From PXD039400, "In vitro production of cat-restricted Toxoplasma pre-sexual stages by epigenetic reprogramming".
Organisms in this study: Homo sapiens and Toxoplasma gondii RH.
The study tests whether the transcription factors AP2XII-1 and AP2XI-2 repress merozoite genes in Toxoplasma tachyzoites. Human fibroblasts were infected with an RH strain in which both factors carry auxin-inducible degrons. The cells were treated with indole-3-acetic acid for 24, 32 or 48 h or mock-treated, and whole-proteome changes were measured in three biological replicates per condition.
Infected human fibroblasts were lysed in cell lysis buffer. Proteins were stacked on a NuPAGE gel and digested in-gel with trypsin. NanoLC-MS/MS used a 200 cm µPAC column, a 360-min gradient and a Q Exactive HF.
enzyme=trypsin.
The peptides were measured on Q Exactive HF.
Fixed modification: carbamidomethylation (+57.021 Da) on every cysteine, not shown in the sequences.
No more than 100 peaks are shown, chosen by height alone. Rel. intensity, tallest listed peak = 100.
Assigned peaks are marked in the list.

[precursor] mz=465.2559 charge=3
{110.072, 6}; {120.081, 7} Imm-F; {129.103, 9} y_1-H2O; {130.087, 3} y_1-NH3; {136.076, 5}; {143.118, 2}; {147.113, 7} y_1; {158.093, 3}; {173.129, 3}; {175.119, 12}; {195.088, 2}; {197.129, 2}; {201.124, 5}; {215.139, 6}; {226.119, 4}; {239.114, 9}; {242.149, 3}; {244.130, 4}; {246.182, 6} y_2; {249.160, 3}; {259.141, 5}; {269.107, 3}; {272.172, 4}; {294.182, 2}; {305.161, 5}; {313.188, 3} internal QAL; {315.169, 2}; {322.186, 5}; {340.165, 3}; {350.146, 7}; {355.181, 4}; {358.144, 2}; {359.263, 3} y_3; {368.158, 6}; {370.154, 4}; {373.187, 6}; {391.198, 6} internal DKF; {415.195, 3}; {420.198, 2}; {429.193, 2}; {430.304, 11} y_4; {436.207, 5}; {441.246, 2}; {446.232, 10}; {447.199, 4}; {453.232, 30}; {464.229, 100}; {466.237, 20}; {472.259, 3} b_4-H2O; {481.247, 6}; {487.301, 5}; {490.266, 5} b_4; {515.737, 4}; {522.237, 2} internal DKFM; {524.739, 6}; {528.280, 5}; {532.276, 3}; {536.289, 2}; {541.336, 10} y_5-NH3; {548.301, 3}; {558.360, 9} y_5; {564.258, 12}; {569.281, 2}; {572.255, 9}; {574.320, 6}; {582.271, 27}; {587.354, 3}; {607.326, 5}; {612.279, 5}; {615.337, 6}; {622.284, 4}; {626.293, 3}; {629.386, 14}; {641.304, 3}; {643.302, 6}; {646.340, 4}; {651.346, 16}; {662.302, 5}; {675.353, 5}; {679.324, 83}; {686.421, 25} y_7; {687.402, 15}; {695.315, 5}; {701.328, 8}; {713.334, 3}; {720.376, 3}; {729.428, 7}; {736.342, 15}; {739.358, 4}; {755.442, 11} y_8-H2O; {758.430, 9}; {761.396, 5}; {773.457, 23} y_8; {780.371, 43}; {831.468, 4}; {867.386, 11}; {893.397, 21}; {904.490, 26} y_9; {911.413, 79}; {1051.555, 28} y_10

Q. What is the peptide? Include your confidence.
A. VDKFMSGAQALVK [0.99]

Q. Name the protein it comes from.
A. Putative histamine-releasing factor (BN1205_000680, B9PRK3, Toxoplasma gondii), residues 110 to 122.

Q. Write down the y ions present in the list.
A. y1, y2, y3, y4, y5, y7, y8, y9 and y10.